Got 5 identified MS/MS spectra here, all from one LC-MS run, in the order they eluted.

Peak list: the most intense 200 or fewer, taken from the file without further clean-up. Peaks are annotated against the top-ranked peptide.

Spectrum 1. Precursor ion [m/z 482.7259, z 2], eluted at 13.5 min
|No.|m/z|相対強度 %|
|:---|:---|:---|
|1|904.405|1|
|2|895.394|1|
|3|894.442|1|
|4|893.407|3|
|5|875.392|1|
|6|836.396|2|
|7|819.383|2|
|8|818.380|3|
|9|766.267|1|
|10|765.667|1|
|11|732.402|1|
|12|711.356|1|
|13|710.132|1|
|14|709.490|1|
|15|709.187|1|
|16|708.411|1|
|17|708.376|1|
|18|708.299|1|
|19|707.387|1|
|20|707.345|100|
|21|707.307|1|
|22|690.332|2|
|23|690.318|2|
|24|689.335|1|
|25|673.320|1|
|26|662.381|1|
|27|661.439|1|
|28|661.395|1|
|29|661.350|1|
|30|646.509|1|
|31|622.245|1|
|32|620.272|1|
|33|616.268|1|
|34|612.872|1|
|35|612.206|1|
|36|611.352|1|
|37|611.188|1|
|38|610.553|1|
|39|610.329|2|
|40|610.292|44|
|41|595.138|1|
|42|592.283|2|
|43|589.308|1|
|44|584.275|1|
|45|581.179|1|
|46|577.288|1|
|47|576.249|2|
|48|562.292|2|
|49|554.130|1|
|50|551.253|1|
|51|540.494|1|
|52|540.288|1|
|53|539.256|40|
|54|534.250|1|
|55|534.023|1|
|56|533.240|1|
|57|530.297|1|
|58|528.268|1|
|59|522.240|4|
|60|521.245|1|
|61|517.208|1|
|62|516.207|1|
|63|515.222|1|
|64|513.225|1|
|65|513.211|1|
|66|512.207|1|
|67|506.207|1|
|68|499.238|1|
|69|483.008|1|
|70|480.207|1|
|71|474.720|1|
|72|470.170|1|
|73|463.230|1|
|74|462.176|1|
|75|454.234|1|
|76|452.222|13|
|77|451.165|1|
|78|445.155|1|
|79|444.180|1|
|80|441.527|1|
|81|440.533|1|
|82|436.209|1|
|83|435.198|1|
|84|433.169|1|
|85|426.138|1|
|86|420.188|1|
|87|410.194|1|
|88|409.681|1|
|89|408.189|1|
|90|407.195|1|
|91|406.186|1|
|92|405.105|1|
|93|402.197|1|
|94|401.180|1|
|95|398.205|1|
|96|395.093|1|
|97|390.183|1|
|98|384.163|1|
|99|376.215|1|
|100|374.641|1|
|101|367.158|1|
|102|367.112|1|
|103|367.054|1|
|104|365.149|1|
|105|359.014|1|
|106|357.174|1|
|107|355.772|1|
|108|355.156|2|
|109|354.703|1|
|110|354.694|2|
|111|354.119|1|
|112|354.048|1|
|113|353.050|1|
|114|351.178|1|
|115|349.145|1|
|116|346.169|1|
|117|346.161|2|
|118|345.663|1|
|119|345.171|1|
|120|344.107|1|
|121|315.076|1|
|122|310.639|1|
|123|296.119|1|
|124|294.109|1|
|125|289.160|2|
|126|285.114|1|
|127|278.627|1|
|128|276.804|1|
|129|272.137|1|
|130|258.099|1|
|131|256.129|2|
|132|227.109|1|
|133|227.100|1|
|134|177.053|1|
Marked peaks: 289.160: y2 +NR; 452.222: y3 +Y; 539.256: y4 +S; 610.292: y5 +A; 707.345: y6 +P; 836.396: y7 +E; 893.407: y8 +G; 355.156: b4; 513.225: b6 +AS; 272.137: y2-NH3; 435.198: y3-NH3; 521.245: y4-H2O; 592.283: y5-H2O; 689.335: y6-H2O; 690.318: y6-NH3; 345.171: y6-H2O 2+; 345.663: y6-NH3 2+; 818.380: y7-H2O; 875.392: y8-H2O; 408.189: b5-H2O; 227.100: internal EP; 256.129: internal PAS; 819.383: y7-H2O M+1
Candidate: AGEPASYNR
Estimated probability: 99%
PTMs: none | Explained intensity: 75% | Bonds covered: 7 of 8

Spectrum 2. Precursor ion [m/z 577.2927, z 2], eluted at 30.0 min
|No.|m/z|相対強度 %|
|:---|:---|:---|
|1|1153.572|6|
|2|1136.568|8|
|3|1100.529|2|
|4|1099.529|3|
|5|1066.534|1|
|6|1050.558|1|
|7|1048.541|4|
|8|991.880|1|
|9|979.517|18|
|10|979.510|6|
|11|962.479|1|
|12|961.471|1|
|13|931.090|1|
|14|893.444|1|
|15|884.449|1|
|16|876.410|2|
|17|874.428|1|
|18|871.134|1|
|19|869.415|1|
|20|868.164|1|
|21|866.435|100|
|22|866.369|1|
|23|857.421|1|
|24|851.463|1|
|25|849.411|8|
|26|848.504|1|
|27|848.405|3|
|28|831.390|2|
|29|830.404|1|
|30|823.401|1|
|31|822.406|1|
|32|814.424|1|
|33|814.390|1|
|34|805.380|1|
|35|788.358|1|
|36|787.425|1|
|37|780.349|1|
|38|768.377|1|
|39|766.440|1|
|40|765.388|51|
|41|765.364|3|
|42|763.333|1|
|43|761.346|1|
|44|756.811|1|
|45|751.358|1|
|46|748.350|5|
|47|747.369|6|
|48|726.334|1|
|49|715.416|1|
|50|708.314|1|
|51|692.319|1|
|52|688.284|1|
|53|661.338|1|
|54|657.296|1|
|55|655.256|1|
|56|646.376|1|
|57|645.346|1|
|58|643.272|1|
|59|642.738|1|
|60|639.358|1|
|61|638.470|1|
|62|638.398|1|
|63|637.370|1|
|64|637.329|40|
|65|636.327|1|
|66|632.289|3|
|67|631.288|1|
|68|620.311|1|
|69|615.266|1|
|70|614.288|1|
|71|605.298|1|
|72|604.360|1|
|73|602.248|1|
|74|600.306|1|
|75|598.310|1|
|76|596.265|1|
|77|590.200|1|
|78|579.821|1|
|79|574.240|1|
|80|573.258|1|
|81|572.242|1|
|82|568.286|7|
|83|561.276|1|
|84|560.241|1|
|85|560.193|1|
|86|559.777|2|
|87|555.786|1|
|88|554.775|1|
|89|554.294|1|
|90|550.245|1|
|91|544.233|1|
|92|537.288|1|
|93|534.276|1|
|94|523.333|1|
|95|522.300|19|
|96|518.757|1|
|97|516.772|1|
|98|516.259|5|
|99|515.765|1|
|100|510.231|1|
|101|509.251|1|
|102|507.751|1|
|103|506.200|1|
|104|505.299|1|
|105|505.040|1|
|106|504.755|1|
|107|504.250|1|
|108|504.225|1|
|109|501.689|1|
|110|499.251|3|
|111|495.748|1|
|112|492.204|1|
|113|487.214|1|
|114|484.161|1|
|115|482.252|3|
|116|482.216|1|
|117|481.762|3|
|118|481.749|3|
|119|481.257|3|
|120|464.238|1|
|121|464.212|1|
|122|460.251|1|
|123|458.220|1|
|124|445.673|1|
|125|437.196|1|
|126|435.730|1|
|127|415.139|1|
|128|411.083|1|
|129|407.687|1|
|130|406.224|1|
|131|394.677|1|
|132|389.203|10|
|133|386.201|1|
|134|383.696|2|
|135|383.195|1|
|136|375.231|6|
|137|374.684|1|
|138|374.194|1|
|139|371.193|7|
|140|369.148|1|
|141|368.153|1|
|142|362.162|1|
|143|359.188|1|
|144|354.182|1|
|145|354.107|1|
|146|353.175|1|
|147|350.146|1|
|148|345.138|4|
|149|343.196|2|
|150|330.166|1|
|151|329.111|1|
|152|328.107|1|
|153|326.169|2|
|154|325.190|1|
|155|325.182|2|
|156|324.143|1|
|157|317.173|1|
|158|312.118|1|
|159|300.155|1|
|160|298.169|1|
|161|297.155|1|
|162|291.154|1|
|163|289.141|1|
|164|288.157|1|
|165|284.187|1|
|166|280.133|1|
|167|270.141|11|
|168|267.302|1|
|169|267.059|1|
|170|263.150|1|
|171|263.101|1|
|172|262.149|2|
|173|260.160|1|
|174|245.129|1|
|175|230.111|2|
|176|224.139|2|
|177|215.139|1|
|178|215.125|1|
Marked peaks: 262.149: y2 +SR; 375.231: y3 +I; 522.300: y4 +F; 637.329: y5 +D; 765.388: y6 +Q; 383.195: y6 2+; 866.435: y7 +T; 979.517: y8 +I; 288.157: b3 +SSI; 389.203: b4 +T; 632.289: b6 +QD; 747.369: y6-H2O; 374.194: y6-H2O 2+; 374.684: y6-NH3 2+; 849.411: y7-NH3; 481.257: y8-H2O 2+; 481.749: y8-NH3 2+; 1048.541: y9-H2O; 270.141: b3-H2O; 371.193: b4-H2O; 499.251: b5-H2O; 615.266: b6-NH3; 761.346: b7-H2O; 874.428: b8-H2O; 260.160: a3; 568.286: prec-H2O 2+; 215.139: internal IT; 230.111: internal TQ; 263.101: internal DF; 343.196: internal ITQ; 345.138: internal TQD; 481.762: y8-H2O 2+ M+1
Candidate: SSITQDFISR
Estimated probability: 99%
PTMs: none | Explained intensity: 69% | Bonds covered: 7 of 9

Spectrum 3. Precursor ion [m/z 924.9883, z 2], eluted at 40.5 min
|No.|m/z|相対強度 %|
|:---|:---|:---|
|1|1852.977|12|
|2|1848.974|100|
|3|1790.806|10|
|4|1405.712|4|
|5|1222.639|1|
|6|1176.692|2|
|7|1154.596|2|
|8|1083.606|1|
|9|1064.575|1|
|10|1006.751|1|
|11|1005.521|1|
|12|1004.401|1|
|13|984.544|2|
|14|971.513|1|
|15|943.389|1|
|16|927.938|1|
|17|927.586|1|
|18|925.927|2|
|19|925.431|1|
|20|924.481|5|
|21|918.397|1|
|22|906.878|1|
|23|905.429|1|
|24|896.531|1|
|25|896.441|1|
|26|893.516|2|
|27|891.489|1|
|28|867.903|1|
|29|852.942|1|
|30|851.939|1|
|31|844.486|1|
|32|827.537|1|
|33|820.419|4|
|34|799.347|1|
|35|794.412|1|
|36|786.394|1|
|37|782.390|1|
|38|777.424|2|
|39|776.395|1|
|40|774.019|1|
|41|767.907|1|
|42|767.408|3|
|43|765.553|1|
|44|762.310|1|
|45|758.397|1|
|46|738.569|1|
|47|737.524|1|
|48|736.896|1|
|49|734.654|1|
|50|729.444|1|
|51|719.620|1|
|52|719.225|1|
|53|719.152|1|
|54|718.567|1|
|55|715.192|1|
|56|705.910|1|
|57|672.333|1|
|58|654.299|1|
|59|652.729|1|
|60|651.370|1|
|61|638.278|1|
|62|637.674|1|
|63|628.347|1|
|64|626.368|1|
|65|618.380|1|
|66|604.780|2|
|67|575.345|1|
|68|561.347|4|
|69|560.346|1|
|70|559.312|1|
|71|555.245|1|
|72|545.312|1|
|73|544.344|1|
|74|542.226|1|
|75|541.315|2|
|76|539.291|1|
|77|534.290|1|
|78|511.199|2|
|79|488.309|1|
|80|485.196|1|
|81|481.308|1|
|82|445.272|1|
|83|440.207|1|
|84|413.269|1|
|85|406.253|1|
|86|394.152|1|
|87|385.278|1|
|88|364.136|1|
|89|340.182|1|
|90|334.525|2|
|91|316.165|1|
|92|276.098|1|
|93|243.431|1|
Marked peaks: 488.309: y4; 575.345: y5 +S; 844.486: y8 +PAT; 1405.712: y13; 767.408: y14 2+ +K; 316.165: b3 +AMI; 541.315: b5 +KP; 628.347: b6 +S; 1005.521: b9 +EFT; 851.939: b16 2+; 758.397: y14-H2O 2+; 672.333: b13-H2O 2+; 786.394: b15-H2O 2+; 1848.974: prec; 767.907: y14 2+ M+1
Candidate: AMIKPSEFTPATSDLLK
Estimated probability: 90%
PTMs: none | Explained intensity: 51% | Bonds covered: 8 of 16

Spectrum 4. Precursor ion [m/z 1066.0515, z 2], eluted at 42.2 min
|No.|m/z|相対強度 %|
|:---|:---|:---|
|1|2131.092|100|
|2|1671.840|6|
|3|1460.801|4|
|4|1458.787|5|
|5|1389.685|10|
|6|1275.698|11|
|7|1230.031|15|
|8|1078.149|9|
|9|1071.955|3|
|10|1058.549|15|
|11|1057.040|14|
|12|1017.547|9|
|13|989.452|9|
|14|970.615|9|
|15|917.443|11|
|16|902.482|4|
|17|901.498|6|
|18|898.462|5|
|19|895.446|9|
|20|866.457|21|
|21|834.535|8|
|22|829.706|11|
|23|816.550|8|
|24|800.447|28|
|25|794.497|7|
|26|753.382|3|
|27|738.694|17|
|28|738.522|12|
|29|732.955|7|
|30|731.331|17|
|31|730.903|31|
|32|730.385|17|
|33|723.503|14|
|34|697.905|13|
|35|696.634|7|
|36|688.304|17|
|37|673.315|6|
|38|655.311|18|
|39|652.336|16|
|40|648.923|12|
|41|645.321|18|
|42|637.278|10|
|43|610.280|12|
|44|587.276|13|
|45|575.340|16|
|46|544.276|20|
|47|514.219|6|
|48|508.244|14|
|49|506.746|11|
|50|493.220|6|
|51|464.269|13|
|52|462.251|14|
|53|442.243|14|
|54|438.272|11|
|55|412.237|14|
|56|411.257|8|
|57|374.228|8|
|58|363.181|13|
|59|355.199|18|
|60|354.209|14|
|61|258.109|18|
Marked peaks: 363.181: y3 +SEK; 462.251: y4 +V; 575.340: y5 +L; 800.447: y8 +GPA; 901.498: y9 +T; 1458.787: y14; 866.457: y17 2+ +GSE; 544.276: b7; 673.315: b8 +E; 655.311: b8-H2O; 645.321: a8; 1057.040: prec-H2O 2+; 2131.092: prec
Candidate: GAASIGSEPSIM[Oxidation]LTGPALVSEK
Estimated probability: 90%
PTMs: oxidation on M12 | Explained intensity: 34% | Bonds covered: 8 of 21

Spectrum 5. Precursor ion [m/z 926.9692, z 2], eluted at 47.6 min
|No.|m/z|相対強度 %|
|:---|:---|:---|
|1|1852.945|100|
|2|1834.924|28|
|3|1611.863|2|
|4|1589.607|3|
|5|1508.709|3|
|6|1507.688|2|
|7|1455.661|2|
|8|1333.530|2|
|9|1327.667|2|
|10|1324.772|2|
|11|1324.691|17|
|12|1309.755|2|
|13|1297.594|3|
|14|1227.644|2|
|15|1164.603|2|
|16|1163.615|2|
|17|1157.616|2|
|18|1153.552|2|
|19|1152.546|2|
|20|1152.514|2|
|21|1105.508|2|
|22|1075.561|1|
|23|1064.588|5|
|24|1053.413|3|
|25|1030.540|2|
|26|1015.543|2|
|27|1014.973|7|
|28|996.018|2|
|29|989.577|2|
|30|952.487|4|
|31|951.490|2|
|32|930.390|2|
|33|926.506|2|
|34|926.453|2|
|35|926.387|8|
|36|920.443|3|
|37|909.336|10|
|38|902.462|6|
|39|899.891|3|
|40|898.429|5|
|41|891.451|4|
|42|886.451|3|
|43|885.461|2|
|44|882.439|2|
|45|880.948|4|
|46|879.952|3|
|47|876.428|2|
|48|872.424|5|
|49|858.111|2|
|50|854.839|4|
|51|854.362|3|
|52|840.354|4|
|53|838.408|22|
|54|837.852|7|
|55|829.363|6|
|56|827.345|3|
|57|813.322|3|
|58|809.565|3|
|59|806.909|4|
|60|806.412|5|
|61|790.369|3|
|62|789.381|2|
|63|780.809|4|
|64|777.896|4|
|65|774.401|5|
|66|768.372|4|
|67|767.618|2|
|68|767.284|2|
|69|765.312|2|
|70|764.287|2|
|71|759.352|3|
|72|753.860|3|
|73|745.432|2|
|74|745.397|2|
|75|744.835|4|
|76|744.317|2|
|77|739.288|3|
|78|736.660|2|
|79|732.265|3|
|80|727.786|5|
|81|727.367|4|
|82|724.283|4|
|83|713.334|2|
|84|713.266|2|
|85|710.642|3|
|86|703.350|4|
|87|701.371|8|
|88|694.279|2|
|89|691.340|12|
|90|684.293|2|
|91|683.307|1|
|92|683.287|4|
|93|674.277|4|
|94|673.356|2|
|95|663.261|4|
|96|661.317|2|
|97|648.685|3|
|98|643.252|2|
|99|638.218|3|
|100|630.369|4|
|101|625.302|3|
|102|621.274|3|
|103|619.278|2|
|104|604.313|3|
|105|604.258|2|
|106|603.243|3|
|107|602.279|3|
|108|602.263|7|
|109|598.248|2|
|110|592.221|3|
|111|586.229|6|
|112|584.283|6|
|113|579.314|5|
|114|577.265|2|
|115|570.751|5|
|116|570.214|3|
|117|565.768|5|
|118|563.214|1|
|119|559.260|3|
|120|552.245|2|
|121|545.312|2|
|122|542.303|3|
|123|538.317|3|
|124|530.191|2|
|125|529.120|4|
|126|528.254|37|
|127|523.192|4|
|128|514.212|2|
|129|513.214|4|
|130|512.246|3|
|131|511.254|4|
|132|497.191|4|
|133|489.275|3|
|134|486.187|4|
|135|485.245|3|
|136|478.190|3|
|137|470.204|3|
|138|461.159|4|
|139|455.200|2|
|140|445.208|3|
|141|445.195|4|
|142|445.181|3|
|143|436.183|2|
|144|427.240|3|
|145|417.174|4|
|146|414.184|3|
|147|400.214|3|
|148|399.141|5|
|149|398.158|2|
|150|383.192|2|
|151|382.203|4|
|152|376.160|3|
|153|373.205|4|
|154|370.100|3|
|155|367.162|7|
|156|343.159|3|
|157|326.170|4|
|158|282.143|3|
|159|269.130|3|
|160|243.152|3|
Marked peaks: 489.275: y4; 604.313: y5 +D; 691.340: y6 +S; 838.408: y7 +F; 951.490: y8 +I; 1064.588: y9 +L; 1227.644: y10 +Y; 1324.691: y11 +P; 727.367: y12 2+ +E; 806.412: y14 2+ +TG; 400.214: b4; 789.381: b7 +EPY; 902.462: b8 +L; 1015.543: b9 +I; 326.170: b3-NH3; 382.203: b4-H2O; 383.192: b4-NH3; 511.254: b5-H2O; 512.246: b5-NH3; 1852.945: prec; 806.909: y14 2+ M+1
Candidate: LQTGEPYLIFSDTVNR
Estimated probability: 99%
PTMs: none | Explained intensity: 30% | Bonds covered: 10 of 15

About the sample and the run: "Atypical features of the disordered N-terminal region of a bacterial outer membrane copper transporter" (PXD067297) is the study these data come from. The sample is from Caulobacter vibrioides NA1000. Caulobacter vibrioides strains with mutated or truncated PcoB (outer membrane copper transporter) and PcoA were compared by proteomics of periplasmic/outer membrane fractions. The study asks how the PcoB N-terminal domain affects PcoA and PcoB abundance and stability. The protease here was trypsin. Which instrument? timsTOF Pro.